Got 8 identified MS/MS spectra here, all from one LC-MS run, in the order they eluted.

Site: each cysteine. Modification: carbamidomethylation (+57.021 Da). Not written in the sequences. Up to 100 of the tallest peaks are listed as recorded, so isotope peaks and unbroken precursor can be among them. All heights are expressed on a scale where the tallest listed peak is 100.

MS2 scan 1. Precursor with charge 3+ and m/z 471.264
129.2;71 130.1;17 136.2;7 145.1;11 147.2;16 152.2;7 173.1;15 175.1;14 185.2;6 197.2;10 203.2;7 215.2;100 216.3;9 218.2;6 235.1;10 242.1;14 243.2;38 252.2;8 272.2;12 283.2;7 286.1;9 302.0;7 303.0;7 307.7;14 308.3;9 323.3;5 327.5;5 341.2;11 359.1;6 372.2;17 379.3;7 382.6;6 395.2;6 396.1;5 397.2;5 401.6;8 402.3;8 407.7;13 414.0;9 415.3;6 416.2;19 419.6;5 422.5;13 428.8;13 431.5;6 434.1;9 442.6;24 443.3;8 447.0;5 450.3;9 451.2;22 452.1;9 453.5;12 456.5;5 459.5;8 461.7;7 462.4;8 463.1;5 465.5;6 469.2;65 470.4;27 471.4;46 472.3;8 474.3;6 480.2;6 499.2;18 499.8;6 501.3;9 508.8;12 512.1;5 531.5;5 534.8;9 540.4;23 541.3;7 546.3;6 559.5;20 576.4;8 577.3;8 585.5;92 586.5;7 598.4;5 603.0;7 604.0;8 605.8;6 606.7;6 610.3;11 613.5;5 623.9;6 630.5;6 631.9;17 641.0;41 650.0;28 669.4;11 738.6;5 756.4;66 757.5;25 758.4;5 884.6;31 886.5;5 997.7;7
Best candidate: LETALKSEAPPGAK (almost certain)
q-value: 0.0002
Protein: Alpha-2-macroglobulin family protein (KEC54_08140, A0AAX3WL24)
Species: Methylorubrum extorquens
Peak assignments:
m/z 129.2: y1-18
m/z 147.2: y1
m/z 215.2: a2
m/z 218.2: y2
m/z 243.2: b2
m/z 372.2: y4
m/z 415.3: b4
m/z 442.6: y9^2+
m/z 451.2: y5-18
m/z 452.1: y5-18 iso1
m/z 469.2: y5
m/z 470.4: y5 iso1
m/z 499.2: y10^2+
m/z 534.8: y11^2+
m/z 540.4: y6
m/z 541.3: y6 iso1
m/z 585.5: y12^2+
m/z 641.0: y13-18^2+
m/z 650.0: y13^2+
m/z 669.4: y7
m/z 756.4: y8
m/z 757.5: y8 iso1
m/z 884.6: y9
m/z 997.7: y10

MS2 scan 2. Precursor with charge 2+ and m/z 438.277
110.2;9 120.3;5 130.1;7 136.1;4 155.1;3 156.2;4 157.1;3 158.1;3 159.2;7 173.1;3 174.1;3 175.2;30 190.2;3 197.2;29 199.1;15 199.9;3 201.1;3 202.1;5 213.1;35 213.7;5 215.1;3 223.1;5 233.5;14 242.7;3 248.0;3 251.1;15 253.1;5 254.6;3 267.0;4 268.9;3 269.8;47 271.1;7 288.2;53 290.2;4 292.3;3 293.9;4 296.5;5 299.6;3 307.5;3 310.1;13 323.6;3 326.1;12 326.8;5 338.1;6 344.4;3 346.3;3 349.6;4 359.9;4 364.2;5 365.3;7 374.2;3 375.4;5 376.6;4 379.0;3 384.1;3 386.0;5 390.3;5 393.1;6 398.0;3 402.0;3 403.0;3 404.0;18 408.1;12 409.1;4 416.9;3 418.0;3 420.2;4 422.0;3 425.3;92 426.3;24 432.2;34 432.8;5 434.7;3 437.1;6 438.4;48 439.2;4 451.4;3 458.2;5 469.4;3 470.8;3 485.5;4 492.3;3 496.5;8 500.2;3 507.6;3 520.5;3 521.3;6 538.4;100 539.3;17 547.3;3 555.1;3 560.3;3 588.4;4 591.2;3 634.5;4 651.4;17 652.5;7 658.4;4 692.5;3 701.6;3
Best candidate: [Gln->pyro-Glu]-QLILHLR (almost certain)
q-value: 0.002
Peak assignments:
m/z 110.2: imm. H
m/z 158.1: y1-17
m/z 175.2: y1
m/z 197.2: a2
m/z 269.8: y4^2+
m/z 288.2: y2
m/z 310.1: a3
m/z 326.1: y5^2+
m/z 425.3: y3
m/z 426.3: y3 iso1
m/z 451.4: b4
m/z 538.4: y4
m/z 539.3: y4 iso1
m/z 588.4: b5
m/z 651.4: y5
m/z 652.5: y5 iso1

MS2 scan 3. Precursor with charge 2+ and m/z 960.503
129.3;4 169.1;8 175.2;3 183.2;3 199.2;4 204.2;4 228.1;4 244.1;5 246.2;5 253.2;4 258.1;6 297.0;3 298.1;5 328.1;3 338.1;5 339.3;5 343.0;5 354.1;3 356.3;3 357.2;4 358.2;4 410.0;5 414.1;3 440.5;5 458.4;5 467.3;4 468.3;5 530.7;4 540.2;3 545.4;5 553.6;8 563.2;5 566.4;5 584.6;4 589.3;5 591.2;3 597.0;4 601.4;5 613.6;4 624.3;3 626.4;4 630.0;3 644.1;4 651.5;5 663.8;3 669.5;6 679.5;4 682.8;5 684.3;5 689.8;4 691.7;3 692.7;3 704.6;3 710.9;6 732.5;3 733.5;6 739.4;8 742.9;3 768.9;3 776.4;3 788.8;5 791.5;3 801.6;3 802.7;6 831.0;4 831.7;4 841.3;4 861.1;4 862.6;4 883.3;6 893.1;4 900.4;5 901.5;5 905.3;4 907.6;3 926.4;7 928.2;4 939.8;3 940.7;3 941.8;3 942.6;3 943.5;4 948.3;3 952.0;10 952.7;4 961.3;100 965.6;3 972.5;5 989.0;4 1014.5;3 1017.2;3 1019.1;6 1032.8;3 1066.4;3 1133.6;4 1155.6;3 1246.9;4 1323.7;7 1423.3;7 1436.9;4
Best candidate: QVQELAYGETITETLPK (highly likely)
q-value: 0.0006
Protein: Ferredoxin--NADP reductase (fpr, A0A1S1P015)
Species: Methylorubrum extorquens
Peak assignments:
m/z 228.1: b2
m/z 244.1: y2
m/z 328.1: a3
m/z 338.1: b3-18
m/z 356.3: b3
m/z 357.2: y3
m/z 458.4: y4
m/z 626.4: y11^2+
m/z 669.5: b6
m/z 801.6: y7

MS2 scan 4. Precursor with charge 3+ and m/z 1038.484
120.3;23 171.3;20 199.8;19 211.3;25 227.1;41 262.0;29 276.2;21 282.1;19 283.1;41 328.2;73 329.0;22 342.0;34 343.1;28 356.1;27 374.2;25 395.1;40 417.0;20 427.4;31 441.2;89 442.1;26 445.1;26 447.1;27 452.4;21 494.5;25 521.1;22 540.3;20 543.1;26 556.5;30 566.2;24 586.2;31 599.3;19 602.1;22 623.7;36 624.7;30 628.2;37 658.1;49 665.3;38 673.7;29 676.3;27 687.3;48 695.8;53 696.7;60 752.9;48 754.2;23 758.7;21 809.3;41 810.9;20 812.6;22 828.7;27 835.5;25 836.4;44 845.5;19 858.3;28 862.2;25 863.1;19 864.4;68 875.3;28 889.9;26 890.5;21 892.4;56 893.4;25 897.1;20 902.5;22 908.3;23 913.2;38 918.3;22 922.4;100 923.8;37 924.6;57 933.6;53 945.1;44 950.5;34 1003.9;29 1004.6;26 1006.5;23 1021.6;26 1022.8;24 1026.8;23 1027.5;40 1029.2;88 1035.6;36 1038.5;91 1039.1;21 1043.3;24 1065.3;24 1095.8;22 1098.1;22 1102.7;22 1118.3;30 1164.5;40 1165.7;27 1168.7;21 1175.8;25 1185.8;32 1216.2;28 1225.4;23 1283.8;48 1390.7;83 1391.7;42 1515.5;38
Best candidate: VDILVNNAAHQATFNDPEEISDEEWEK (almost certain)
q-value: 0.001
Peak assignments:
m/z 120.3: imm. F
m/z 276.2: y2
m/z 328.2: b3
m/z 441.2: b4
m/z 442.1: b4 iso1
m/z 540.3: b5
m/z 695.8: y11^2+
m/z 835.5: y6
m/z 922.4: y7
m/z 1035.6: y8
m/z 1102.7: y18^2+
m/z 1164.5: y9
m/z 1165.7: y9 iso1
m/z 1390.7: y11
m/z 1391.7: y11 iso1

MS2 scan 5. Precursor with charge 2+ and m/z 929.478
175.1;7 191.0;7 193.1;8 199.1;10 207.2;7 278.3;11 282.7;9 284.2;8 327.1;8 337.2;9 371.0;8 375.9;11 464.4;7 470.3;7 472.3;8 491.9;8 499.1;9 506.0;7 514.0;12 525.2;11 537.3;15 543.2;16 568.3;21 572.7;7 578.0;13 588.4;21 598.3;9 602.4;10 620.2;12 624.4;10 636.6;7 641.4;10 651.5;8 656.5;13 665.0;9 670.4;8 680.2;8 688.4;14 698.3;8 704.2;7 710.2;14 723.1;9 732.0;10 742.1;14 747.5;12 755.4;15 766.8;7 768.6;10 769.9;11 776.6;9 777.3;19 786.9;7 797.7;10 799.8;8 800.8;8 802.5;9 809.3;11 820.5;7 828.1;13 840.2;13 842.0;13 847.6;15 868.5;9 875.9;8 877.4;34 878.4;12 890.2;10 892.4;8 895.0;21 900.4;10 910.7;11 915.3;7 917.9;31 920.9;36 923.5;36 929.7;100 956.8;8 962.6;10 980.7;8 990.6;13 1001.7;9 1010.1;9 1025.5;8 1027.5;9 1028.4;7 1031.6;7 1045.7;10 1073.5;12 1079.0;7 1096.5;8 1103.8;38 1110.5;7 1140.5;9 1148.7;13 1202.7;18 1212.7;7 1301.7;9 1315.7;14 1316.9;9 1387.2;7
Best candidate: TPSGEAIVILPEAEFER (highly likely)
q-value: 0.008
Protein: Transcriptional regulator (BK022_17330, A0A1S1P502)
Species: Methylorubrum extorquens
Peak assignments:
m/z 175.1: y1
m/z 199.1: b2
m/z 472.3: b5
m/z 525.2: b6-18
m/z 543.2: b6
m/z 651.5: y5
m/z 656.5: b7
m/z 755.4: b8
m/z 786.9: y14^2+
m/z 868.5: b9
m/z 877.4: y7
m/z 878.4: y7 iso1
m/z 920.9: precursor-18^2+
m/z 990.6: y8
m/z 1103.8: y9
m/z 1202.7: y10
m/z 1315.7: y11

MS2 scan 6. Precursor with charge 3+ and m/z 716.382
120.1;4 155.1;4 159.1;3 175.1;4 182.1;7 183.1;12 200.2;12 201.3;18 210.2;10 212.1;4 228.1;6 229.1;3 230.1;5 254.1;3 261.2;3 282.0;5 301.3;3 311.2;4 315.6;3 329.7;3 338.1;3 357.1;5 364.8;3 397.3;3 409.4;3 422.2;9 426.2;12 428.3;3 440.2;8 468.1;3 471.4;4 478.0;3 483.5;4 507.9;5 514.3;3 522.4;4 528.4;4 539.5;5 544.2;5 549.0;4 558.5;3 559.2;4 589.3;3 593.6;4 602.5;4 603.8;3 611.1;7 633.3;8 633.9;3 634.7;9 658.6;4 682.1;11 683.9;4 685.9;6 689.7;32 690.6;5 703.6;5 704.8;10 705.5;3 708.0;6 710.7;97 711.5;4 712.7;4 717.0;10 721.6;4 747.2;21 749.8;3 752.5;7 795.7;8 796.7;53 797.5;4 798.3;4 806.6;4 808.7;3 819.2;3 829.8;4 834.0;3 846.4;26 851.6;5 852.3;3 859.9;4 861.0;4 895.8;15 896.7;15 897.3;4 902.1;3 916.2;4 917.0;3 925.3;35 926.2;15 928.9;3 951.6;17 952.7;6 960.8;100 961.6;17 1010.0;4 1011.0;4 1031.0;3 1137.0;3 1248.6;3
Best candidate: QVAGTVVDLWLDRGESFVR (almost certain)
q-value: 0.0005
Peak assignments:
m/z 120.1: imm. F
m/z 159.1: imm. W
m/z 175.1: y1
m/z 200.2: a2
m/z 210.2: b2-18
m/z 228.1: b2
m/z 422.2: y10^3+
m/z 440.2: b5-17
m/z 689.7: y11^2+
m/z 710.7: precursor-18^3+
m/z 747.2: y12^2+ or b14-18^2+
m/z 796.7: y13^2+
m/z 846.4: y14^2+
m/z 925.3: y16^2+
m/z 951.6: y17-18^2+
m/z 960.8: y17^2+

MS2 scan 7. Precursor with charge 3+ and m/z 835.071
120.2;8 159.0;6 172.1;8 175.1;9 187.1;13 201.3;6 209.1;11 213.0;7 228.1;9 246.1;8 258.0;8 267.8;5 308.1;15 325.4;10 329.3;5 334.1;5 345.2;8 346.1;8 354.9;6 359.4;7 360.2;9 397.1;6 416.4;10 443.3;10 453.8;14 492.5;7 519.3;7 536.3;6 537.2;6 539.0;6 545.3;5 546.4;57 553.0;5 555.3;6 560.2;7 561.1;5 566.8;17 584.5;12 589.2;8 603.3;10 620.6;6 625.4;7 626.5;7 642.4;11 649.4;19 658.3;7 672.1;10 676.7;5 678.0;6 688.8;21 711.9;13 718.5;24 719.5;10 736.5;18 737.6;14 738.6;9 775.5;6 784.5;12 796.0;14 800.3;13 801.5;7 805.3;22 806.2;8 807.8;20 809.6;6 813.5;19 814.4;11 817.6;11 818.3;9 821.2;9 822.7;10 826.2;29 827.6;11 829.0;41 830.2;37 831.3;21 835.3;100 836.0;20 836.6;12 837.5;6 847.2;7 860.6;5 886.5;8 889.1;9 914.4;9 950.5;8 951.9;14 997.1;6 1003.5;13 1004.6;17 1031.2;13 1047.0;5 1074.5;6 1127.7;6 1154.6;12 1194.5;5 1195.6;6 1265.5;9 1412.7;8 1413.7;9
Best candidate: HAVPMLSLGNAFADEDVDEFVAR (almost certain)
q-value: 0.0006
Protein: DNA ligase (ligA, A9VWA4)
Species: Methylorubrum extorquens
Peak assignments:
m/z 120.2: imm. F
m/z 175.1: y1
m/z 209.1: b2
m/z 228.1: y2-18
m/z 246.1: y2
m/z 308.1: b3
m/z 325.4: b6^2+
m/z 345.2: y3
m/z 453.8: b9^2+
m/z 492.5: y4
m/z 536.3: b5
m/z 546.4: b11^2+
m/z 603.3: y5-18
m/z 649.4: b6
m/z 718.5: b7-18 or y6-18
m/z 736.5: y6 or b7
m/z 829.0: precursor-18^3+
m/z 950.5: y8
m/z 1003.5: b10-17
m/z 1194.5: y10
m/z 1265.5: y11
m/z 1412.7: y12

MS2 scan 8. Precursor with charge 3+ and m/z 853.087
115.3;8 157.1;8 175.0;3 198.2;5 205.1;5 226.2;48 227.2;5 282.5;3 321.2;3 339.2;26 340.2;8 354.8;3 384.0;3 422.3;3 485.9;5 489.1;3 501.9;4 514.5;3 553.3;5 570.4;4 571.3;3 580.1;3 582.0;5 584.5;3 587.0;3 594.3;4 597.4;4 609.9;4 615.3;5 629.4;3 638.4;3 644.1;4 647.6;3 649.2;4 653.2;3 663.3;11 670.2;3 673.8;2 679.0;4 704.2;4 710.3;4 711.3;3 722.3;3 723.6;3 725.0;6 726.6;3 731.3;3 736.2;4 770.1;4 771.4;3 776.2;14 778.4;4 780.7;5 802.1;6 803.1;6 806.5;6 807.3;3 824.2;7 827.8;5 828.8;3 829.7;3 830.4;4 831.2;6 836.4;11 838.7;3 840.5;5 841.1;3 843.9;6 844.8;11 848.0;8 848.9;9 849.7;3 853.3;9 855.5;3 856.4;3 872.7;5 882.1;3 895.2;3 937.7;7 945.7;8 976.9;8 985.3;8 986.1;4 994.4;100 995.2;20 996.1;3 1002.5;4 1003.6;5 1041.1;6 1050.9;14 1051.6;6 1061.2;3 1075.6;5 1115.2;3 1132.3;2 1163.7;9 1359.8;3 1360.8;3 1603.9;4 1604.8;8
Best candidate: TMPQLPQGTPFEDLFEEFFKR (almost certain)
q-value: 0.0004
Peak assignments:
m/z 175.0: y1
m/z 205.1: a2
m/z 553.3: b5-18
m/z 597.4: y4
m/z 663.3: y16^3+
m/z 836.4: b8-17
m/z 844.8: y13-17^2+
m/z 855.5: y6
m/z 994.4: y16^2+
m/z 1002.5: y7
m/z 1050.9: y17^2+
m/z 1051.6: b10
m/z 1359.8: y10
m/z 1360.8: y10 iso1
m/z 1603.9: y12

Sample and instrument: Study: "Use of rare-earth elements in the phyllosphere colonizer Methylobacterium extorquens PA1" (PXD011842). The biological material was derived from Methylorubrum extorquens PA1. Conditions of this sample: strain: PA1; material: bacterial cells; setting: in planta (Arabidopsis thaliana phyllosphere). Digest: trypsin. Mass spectrometer: Orbitrap Fusion. Fragmentation method: HCD. MS2 resolution: low (0.5 m/z tolerance).